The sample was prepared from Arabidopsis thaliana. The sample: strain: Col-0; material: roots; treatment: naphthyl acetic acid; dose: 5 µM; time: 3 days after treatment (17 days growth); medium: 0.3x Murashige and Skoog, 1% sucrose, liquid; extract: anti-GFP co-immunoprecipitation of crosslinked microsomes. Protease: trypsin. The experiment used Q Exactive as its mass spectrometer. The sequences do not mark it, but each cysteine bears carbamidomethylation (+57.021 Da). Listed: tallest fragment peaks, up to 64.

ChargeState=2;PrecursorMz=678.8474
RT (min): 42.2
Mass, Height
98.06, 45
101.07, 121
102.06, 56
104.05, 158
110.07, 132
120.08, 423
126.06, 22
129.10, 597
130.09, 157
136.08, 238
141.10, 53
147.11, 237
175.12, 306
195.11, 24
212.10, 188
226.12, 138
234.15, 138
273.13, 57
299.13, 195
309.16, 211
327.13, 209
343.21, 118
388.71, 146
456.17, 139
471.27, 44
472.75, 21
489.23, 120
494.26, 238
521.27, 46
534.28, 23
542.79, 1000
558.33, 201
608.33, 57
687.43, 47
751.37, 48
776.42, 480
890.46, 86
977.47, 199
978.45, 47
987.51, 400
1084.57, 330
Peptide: [Acetyl]-MVPPNPAHQPAR (0.99)
Modified residues: acetylation on the N-terminus | Elemental formula: C59H93N19O16S | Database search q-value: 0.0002 | Protein match: Uncharacterized protein At1g08160 (At1g08160, Q8VZ13) | Residues: 1-12
Marked peaks:
101.07	immonium Q
104.05	immonium M
110.07	immonium H
175.12	y1
195.11	internal PP
212.10	internal PN
226.12	internal QP
273.13	b2
309.16	internal PPN
343.21	y3
388.71	y7²⁺
471.27	y4
494.26	y9²⁺
534.28	y10-NH3²⁺
542.79	y10²⁺
608.33	y5
776.42	y7
890.46	y8
987.51	y9
1084.57	y10